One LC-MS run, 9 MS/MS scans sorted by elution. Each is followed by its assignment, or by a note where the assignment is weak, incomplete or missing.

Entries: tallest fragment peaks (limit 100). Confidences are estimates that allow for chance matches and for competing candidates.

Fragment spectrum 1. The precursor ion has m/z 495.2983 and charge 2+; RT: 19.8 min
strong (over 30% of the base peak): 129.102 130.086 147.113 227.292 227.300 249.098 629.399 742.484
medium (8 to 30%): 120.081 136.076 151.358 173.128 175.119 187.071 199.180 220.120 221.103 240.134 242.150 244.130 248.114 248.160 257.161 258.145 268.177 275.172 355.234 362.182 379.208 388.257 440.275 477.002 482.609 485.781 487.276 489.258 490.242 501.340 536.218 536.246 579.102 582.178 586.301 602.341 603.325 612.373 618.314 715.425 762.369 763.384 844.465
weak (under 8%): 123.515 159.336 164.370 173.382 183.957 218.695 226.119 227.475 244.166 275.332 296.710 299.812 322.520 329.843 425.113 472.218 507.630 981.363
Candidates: {"FQGRLLQK": "fairly confident, 95%"}
Molecular formula: C45H76N14O11
Organism: Homo sapiens
Observed mass: 988.582 Da
Stretches of unproven order: F1-R4
Peaks accounted for: 147.113 y1, 129.102 y1-H2O, 130.086 y1-NH3, 602.341 b5, 258.145 y2-NH3, 489.258 b4, 715.425 b6, 275.172 y2, 501.340 y4, 388.257 y3, 257.161 y2-H2O, 355.234 int(LLQ), 120.081 immonium F

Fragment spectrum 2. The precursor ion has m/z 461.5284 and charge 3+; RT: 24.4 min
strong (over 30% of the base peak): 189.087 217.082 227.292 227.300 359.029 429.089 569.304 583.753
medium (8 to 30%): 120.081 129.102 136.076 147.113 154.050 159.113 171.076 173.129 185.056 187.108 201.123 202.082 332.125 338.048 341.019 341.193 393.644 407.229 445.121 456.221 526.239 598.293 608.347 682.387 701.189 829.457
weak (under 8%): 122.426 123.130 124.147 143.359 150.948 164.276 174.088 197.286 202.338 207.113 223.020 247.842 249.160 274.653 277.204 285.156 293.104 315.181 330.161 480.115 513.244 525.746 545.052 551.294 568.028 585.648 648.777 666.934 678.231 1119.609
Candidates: {"SEDC[Cysteinyl]FILDHGK": "fairly confident, 90%"}
Molecular formula: C57H87N15O21S2
Observed mass: 1381.563 Da
Stretches of unproven order: S1-E2, H9-G10
Peaks accounted for: 569.304 y5, 189.087 a2, 217.082 b2, 583.753 y9^2, 682.387 y6, 341.193 y3, 120.081 immonium F, 829.457 y7, 456.221 y4, 147.113 y1, 187.108 y2-NH3, 526.239 y8^2, 129.102 y1-H2O, 701.189 b5, 551.294 y5-H2O, 285.156 y5^2

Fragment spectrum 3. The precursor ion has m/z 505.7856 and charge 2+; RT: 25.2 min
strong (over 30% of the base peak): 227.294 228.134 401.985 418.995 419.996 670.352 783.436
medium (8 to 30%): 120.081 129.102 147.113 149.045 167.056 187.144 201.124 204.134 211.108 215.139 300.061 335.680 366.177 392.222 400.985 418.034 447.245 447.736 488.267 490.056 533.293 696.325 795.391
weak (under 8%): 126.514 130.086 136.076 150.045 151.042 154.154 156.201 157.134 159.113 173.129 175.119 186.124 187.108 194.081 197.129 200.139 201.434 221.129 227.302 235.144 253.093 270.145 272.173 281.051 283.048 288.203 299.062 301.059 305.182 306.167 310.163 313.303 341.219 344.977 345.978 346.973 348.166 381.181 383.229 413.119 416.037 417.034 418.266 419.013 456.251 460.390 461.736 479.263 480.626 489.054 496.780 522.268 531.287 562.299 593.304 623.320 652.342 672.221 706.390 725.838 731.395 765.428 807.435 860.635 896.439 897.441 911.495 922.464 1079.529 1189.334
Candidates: {"VQIHDITGK": "confident, 99%"}
Molecular formula: C44H75N13O14
Organism: Homo sapiens
Observed mass: 1009.557 Da
Stretches of unproven order: none
Peaks accounted for: 228.134 b2, 783.436 y7, 670.352 y6, 447.736 y8-NH3^2, 204.134 y2, 211.108 b2-NH3, 447.245 y8-H2O^2, 147.113 y1, 533.293 y5, 392.222 y7^2, 201.124 y4-NH3^2, 129.102 y1-H2O, 366.177 int(IHD), 335.680 y6^2, 130.086 y1-NH3, 305.182 y3, 456.251 y8^2, 593.304 b5, 186.124 y2-H2O, 200.139 a2, 418.266 y4, 652.342 y6-H2O, 911.495 y8, 706.390 b6, 341.219 b3, 807.435 b7, 187.108 y2-NH3, 479.263 int(IHDI), 496.780 prec-H2O^2, 765.428 y7-H2O

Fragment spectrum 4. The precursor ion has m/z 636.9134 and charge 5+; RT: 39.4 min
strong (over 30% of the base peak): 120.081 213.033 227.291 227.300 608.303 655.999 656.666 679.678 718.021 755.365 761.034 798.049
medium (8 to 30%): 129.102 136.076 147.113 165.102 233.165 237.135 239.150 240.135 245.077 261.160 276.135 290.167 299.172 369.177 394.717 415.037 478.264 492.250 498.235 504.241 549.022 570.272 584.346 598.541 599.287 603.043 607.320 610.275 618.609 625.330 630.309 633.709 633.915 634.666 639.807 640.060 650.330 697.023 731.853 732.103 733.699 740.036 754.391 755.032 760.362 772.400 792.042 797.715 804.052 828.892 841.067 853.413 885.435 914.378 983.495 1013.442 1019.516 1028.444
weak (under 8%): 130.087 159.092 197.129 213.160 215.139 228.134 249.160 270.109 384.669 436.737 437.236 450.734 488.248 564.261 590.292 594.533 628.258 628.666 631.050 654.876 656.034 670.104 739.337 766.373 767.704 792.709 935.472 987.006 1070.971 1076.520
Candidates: {"QKPDGVFQEDAPVIHQEM[Oxidation]IGGLRN[Deamidated]NNEK": "tentative, 55%", "QKPDGVFQEDAPVIHQ[Deamidated]EM[Oxidation]IGGLRNNNEK": "doubtful, 20%", "QKPDGVFQEDAPVIHQEM[Oxidation]IGGLRNN[Deamidated]NEK": "doubtful, 10%", "QKPDGVFQEDAPVIHQEM[Oxidation]IGGLRNNN[Deamidated]EK": "doubtful, 5%"}
The fragments leave the site open.
Organism: Homo sapiens
Observed mass: 3179.531 Da
Peaks accounted for for the first candidate: 120.081 b2-H2O^2, 655.999 y17^3, 761.034 y20^3, 718.021 y19^3, 755.365 b7-NH3, 608.303 b6-NH3, 679.678 y18^3, 129.102 y1-H2O, 625.330 b6, 828.892 y14^2, 607.320 b6-H2O, 772.400 b7, 760.362 y13^2, 147.113 y1, 239.150 b2-H2O, 983.495 y17^2, 240.135 b2-NH3, 369.177 int(PDGV), 885.435 y15^2, 504.241 y4, 754.391 b7-H2O, 1076.520 y19^2, 450.734 b8^2, 228.134 int(IGG), 270.109 int(PDG), 130.087 y1-NH3

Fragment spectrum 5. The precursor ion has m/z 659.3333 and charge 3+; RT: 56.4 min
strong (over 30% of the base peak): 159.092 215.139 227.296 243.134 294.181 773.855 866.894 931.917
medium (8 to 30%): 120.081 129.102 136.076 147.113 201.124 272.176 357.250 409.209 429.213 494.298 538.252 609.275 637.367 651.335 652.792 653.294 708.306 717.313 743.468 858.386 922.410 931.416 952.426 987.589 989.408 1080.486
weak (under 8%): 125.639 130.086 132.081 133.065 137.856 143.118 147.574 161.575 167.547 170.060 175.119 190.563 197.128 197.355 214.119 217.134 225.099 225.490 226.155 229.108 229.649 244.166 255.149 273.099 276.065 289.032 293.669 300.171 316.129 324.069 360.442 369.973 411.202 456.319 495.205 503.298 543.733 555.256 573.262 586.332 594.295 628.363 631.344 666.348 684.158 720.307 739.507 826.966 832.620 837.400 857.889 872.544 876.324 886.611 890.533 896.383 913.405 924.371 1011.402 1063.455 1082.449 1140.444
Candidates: {"TC[Cysteinyl]PKPDDLPFSTVVPLK": "tentative, 40%"}
Observed mass: 1974.978 Da
Peaks accounted for: 147.113 y1, 129.102 y1-H2O, 120.081 immonium F, 494.298 y9^2, 743.468 y7, 989.408 b8, 357.250 y3, 987.589 y9, 130.086 y1-NH3, 890.533 y8, 876.324 b7, 826.966 y15^2, 543.733 b9^2, 324.069 b2, 495.205 b8^2, 456.319 y4

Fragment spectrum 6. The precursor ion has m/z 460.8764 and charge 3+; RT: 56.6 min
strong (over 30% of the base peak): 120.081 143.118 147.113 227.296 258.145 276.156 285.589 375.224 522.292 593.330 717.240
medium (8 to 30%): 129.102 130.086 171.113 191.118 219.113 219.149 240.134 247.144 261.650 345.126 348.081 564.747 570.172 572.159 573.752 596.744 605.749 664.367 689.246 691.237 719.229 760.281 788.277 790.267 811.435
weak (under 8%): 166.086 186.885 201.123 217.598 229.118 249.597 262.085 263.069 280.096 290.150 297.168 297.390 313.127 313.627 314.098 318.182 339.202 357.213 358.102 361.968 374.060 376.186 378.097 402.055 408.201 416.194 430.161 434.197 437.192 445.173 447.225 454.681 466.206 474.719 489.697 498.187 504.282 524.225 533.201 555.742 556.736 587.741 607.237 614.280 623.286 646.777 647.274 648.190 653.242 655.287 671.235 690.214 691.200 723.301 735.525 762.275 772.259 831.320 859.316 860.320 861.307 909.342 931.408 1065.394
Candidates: {"AVM[Oxidation]DDFAAFVEK plus a sodium ion in place of a proton (+21.982 Da), site not determined": "fairly confident, 90%"}
Organism: Homo sapiens
Observed mass: 1379.607 Da
Peaks accounted for: 143.118 a2, 120.081 immonium F, 522.292 y4, 276.156 y2, 375.224 y3, 258.145 y2-H2O, 593.330 y5, 147.113 y1, 171.113 b2, 664.367 y6, 129.102 y1-H2O, 130.086 y1-NH3, 191.118 int(FA-CO), 261.650 y4^2, 219.149 int(FV-CO), 247.144 int(FV), 219.113 int(FA), 811.435 y7, 655.287 y11^2, 229.118 int(VE), 290.150 a3, 318.182 int(AFV), 297.168 y5^2, 201.123 int(VE-CO), 647.274 y11-NH3^2 13C, 447.225 int(AFVE), 357.213 y3-H2O, 376.186 int(FVE), 646.777 y11-NH3^2, 504.282 y4-H2O, 263.069 int(M[Oxidation]D)

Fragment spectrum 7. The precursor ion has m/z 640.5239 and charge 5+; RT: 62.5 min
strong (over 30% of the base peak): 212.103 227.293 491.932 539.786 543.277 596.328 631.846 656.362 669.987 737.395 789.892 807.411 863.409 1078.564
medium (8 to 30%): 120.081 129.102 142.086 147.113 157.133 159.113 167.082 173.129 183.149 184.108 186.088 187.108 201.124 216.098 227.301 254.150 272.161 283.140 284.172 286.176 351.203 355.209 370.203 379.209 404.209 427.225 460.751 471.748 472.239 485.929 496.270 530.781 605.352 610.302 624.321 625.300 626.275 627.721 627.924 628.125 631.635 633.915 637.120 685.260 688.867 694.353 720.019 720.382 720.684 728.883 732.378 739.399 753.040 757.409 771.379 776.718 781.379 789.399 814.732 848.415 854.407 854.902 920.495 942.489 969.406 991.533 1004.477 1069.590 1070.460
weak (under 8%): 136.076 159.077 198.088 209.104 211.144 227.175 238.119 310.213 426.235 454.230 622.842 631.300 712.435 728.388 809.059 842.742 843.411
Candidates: {"K[Carboxymethyl]VADALTNAVAHVDDM[Oxidation]PNALSALSDLHAHK": "leaning, 70%"}
Observed mass: 3197.583 Da
Peaks accounted for: 539.786 y10^2, 789.892 b15^2, 863.409 b16^2, 656.362 b6, 543.277 b5, 807.411 y7, 491.932 y14^3, 1078.564 y10, 596.328 y11^2, 631.846 y12^2, 737.395 y14^2, 212.103 int(PN), 669.987 b19^3, 920.495 y8, 991.533 y9, 379.209 b7^2, 472.239 b4, 776.718 y22^3, 147.113 y1, 605.352 y5, 720.382 y6, 854.902 b16-NH3^2, 496.270 y9^2, 471.748 b9^2, 814.732 y23^3, 460.751 y8^2, 283.140 int(PNA), 355.209 y3, 427.225 b8-H2O^2, 637.120 prec-NH3^5, 627.924 prec-CH4SO^5 13C, 848.415 y24^3, 184.108 int(PN-CO), 739.399 b7-H2O, 370.203 b7-H2O^2, 688.867 y13^2, 753.040 y21^3, 284.172 y2, 628.125 prec-CH4SO^5 13C2, 781.379 b15-NH3^2, 627.721 prec-CH4SO^5, 757.409 b7, 530.781 y10-H2O^2, 186.088 int(NA), 159.113 a1, 789.399 y7-H2O, 942.489 b9, 728.883 y14-NH3^2, 216.098 int(TN), 404.209 y7^2, 732.378 b14^2, 254.150 int(ALS-H2O), 720.019 y20^3, 854.407 b16-H2O^2, 1004.477 b19^2, 286.176 b2, 129.102 y1-H2O, 272.161 int(ALS), 201.124 int(LS), 173.129 int(LS-CO), 622.842 y12-H2O^2, 198.088 int(TN-H2O), 209.104 int(AH), 159.077 int(SA), 454.230 b4-H2O, 728.388 y14-H2O^2

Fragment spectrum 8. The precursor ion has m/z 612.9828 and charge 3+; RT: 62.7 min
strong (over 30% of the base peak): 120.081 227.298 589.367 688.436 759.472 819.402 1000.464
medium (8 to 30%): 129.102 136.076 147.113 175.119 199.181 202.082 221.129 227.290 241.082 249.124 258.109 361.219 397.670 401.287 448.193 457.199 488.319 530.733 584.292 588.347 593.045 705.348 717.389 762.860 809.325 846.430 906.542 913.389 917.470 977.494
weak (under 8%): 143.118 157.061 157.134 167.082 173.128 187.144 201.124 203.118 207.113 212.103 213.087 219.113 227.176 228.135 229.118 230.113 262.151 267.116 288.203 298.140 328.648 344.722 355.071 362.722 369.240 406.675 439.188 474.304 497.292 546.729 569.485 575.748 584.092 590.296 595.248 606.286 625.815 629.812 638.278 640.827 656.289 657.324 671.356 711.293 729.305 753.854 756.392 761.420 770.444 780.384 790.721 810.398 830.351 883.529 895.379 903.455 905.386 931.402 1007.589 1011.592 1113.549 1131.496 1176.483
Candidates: {"QEPSQ[Deamidated]GTTTFAVTSILR": "leaning, 65%", "Q[Deamidated]EPSQGTTTFAVTSILR": "doubtful, 25%"}
The fragments leave the site open.
Organism: Homo sapiens
Observed mass: 1835.927 Da
Peaks accounted for for the first candidate: 120.081 immonium F, 589.367 y5, 759.472 y7, 688.436 y6, 488.319 y4, 906.542 y8, 846.430 y16-NH3^2, 175.119 y1, 258.109 b2, 913.389 b9-H2O, 241.082 b2-NH3, 401.287 y3, 931.402 b9, 1007.589 y9, 230.113 a2, 729.305 b7, 830.351 b8, 711.293 b7-H2O, 1131.496 b11-H2O, 288.203 y2, 344.722 y6^2

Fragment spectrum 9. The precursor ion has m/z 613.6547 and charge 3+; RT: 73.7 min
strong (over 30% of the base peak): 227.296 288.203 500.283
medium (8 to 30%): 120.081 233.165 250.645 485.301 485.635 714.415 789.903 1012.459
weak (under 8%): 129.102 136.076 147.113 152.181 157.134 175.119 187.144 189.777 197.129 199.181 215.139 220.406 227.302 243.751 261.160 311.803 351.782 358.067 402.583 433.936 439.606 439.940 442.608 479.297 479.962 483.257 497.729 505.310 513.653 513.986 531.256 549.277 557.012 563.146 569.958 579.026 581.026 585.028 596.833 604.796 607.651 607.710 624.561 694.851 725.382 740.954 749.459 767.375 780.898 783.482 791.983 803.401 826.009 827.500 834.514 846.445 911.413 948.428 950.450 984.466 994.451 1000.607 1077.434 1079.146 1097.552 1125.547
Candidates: {"FLEQELETITIPDLR and a sodium ion in place of a proton (+21.982 Da), position not fixed by the fragments": "fairly confident, 90%"}
Organism: Homo sapiens
Observed mass: 1837.942 Da
Peaks accounted for: 288.203 y2, 500.283 y4, 714.415 y6, 120.081 immonium F, 789.903 y13^2, 233.165 a2, 1012.459 b8, 250.645 y4^2, 261.160 b2, 725.382 y12^2, 846.445 y14^2, 911.413 b7, 780.898 y13-H2O^2, 994.451 b8-H2O, 187.144 int(TI-CO), 1125.547 b9, 215.139 int(TI), 827.500 y7, 175.119 y1, 483.257 y4-NH3, 596.833 y10^2, 1097.552 a9, 607.651 prec-H2O^3, 984.466 a8, 197.129 int(TI-H2O)

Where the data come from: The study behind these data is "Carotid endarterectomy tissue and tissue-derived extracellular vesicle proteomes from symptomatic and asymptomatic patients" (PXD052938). Origin (species): Homo sapiens. enzyme=trypsin. Fragmentation by HCD; spectra measured on Orbitrap Exploris 480.